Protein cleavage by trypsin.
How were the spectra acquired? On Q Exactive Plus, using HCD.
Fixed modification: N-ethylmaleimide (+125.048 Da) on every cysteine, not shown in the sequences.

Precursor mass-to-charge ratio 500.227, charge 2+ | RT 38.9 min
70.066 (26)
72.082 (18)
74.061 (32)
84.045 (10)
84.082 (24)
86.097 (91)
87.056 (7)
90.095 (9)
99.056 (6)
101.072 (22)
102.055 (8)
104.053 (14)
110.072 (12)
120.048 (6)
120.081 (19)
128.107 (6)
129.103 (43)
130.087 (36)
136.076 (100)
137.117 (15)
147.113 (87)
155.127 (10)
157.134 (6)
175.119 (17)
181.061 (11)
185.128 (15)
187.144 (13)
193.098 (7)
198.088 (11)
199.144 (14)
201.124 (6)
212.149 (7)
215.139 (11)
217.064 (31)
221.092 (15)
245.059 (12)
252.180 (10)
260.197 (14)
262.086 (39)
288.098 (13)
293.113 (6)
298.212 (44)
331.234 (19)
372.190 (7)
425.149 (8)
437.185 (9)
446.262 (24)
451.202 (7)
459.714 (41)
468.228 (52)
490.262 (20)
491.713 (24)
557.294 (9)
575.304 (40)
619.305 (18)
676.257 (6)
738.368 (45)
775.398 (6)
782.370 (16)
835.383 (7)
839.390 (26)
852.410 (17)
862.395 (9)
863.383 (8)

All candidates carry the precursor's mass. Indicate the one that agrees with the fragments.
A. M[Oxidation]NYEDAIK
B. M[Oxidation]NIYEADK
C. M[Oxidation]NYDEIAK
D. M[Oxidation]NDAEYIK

A, peptide M[Oxidation]NYEDAIK. b and y ions matched to peaks: 9 for A, 4 for B, 7 for C and 5 for D.

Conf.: 99%
Peak identities: 84.045 immonium E-H2O; 84.082 immonium K-NH3; 86.097 immonium L/I; 87.056 immonium N; 102.055 immonium E; 104.053 immonium M; 120.048 a1; 129.103 y1-H2O; 130.087 y1-NH3; 136.076 immonium Y; 147.113 y1; 157.134 int(AI-CO); 185.128 int(AI); 198.088 b2-CH4SO; 245.059 b2-NH3; 260.197 y2; 262.086 b2; 293.113 int(YE); 331.234 y3; 425.149 b3; 446.262 y4; 468.228 parent-CH4SO²⁺; 491.713 parent-NH3²⁺; 557.294 y5-H2O; 575.304 y5; 676.257 b6-CH4SO; 738.368 y6; 835.383 y7-NH3; 852.410 y7